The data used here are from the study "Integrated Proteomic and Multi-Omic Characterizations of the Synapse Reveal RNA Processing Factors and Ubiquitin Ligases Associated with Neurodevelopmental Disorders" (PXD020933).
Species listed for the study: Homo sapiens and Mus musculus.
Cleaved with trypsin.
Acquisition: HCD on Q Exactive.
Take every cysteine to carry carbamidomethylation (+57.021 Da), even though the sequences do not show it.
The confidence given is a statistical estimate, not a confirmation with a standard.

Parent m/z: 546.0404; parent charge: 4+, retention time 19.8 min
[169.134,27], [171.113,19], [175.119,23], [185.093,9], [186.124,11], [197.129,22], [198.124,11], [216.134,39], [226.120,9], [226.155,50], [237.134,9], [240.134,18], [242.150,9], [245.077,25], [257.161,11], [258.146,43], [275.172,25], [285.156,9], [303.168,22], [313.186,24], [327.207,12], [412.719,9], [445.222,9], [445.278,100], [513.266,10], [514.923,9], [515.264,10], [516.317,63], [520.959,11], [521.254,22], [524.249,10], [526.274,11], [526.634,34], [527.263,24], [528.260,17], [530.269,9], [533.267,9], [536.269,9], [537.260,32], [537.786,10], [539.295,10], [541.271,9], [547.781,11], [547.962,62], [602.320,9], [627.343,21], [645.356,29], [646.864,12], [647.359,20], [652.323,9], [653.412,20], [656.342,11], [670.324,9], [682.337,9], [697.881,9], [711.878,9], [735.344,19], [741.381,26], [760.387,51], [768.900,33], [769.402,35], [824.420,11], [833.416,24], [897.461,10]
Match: SKSPKPVKPVEDEDEAGLQK
Confidence: 99%
Runners-up: none
Modifications: none | Elemental formula: C94H157N25O34 | Calculated mass: 2180.1325 Da | Error: +0.0 ppm | Explained intensity: 57% | Species: Homo sapiens | Measured neutral mass: 2180.132 Da
Matched peaks: 445.278 -> y4; 516.317 -> y5; 760.387 -> y7; 226.155 -> int PK; 258.146 -> y2-NH3; 216.134 -> b2; 769.402 -> b14++ M+1; 768.900 -> b14++; 645.356 -> y6; 169.134 -> int PV-CO; 275.172 -> y2; 245.077 -> int ED; 833.416 -> b15++; 313.186 -> b6++; 197.129 -> int PV; 303.168 -> b3; 627.343 -> y6-H2O; 171.113 -> int GL; 646.864 -> b12++; 198.124 -> b2-H2O; 824.420 -> b15-H2O++; 257.161 -> y2-H2O; 897.461 -> b17++; 242.150 -> b7+++; 285.156 -> b3-H2O; 185.093 -> int SP; 445.222 -> y8++